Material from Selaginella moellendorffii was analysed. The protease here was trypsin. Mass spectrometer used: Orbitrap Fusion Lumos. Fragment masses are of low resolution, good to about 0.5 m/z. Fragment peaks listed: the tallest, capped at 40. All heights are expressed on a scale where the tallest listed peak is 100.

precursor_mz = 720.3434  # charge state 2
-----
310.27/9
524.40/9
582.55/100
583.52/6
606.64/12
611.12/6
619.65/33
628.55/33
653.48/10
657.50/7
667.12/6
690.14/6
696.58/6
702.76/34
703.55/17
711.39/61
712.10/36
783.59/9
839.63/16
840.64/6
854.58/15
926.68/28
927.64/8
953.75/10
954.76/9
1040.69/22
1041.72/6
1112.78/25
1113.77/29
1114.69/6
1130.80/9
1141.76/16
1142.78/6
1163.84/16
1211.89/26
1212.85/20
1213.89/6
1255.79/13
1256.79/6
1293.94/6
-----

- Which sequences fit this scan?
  {"ALNTNSWEDVYK": 0.99}

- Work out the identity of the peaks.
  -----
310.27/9 y2
524.40/9 y4
582.55/100 unknown
583.52/6 unknown
606.64/12 unknown
611.12/6 unknown
619.65/33 y10-H2O^2+
628.55/33 y10^2+
653.48/10 y5
657.50/7 unknown
667.12/6 unknown
690.14/6 unknown
696.58/6 unknown
702.76/34 unknown
703.55/17 unknown
711.39/61 precursor-H2O^2+
712.10/36 unknown
783.59/9 unknown
839.63/16 y6
840.64/6 y6 isotope
854.58/15 unknown
926.68/28 y7
927.64/8 y7 isotope
953.75/10 unknown
954.76/9 unknown
1040.69/22 y8
1041.72/6 y8 isotope
1112.78/25 b10-H2O
1113.77/29 b10-NH3
1114.69/6 b10-NH3 isotope
1130.80/9 b10
1141.76/16 y9
1142.78/6 y9 isotope
1163.84/16 unknown
1211.89/26 unknown
1212.85/20 unknown
1213.89/6 unknown
1255.79/13 y10
1256.79/6 y10 isotope
1293.94/6 b11
-----

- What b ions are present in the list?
  b10 and b11.